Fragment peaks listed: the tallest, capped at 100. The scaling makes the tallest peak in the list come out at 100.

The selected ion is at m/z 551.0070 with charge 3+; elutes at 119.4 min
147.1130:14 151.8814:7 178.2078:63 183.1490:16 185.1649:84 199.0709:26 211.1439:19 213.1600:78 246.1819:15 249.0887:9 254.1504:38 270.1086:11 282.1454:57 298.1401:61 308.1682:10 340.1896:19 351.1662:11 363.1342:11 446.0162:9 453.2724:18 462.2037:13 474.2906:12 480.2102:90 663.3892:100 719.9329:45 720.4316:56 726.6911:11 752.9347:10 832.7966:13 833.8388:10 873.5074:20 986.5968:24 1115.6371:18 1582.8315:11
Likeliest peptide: VLLPLEIGKVDVEVK, probability 0.99
Modifications: none; Calculated mass: 1649.9968 Da; Error: +1.5 ppm; Bonds covered: 8 of 14; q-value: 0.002; Measured neutral mass: 1649.999 Da; Cleavage: one end was not made by the enzyme
Peak labels: y1 = 147.1130, internal LP-CO = 183.1490, a2 = 185.1649, internal LP = 211.1439, b2 = 213.1600, y2 = 246.1819, internal PLE = 340.1896, internal LPLE = 453.2724, y4 = 474.2906, y12²⁺ = 663.3892, y13²⁺ = 719.9329, y13²⁺ iso1 = 720.4316, y8 = 873.5074, y9 = 986.5968, y10 = 1115.6371

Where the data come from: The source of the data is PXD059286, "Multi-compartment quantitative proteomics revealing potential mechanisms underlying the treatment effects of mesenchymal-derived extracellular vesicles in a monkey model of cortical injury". Species: Macaca mulatta. Sample conditions: material: depleted plasma; health: cortical injury of primary motor cortex; time: 14 days after injury (before second infusion). Digest: trypsin. Precursors were fragmented using HCD; instrument: Orbitrap Fusion Lumos.